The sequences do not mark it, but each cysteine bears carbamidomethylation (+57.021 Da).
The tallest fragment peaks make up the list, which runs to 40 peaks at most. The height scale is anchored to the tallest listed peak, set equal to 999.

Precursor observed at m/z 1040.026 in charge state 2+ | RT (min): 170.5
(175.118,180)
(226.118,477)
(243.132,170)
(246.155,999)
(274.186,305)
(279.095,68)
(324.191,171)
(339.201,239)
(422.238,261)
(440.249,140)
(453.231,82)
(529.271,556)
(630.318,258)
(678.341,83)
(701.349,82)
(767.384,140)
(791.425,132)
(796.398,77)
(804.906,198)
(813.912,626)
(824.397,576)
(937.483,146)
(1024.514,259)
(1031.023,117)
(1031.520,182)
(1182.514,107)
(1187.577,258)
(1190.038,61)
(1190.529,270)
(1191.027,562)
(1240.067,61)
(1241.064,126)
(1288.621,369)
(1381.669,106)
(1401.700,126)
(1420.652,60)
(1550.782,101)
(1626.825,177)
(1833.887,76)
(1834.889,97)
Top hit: (-17.03)-QVLEPQLTYSIGHTPADAR, probability 99%
Formula: C92H143N25O30
Matched intensity: 76%
Source protein: NAD(P)H dehydrogenase [quinone] 1 (NQO1, P15559)
Taxon: Homo sapiens
Stretches of unproven order: Q1-L3, P5-Q6, P15-D17
Fragment matches:
(175.118,180) y1
(226.118,477) internal-PQ
(243.132,170) internal-LE
(246.155,999) y2
(274.186,305) ?
(279.095,68) ?
(324.191,171) b3
(339.201,239) internal-PQL
(422.238,261) ?
(440.249,140) internal-PQLT
(453.231,82) b4
(529.271,556) y5
(630.318,258) y6
(678.341,83) b6
(701.349,82) ?
(767.384,140) y7
(791.425,132) b7
(796.398,77) ?
(804.906,198) y15-H2O++
(813.912,626) y15++
(824.397,576) y8
(937.483,146) y9
(1024.514,259) y10
(1031.023,117) p-H2O++
(1031.520,182) p-NH3++
(1182.514,107) ?
(1187.577,258) y11
(1190.038,61) ?
(1190.529,270) ?
(1191.027,562) ?
(1240.067,61) ?
(1241.064,126) ?
(1288.621,369) y12
(1381.669,106) ?
(1401.700,126) y13
(1420.652,60) ?
(1550.782,101) b14
(1626.825,177) y15
(1833.887,76) b17
(1834.889,97) b17 isotope

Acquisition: The sample material stems from Homo sapiens. The sample: material: glioblastoma cell line cells. Fragmentation was done with HCD.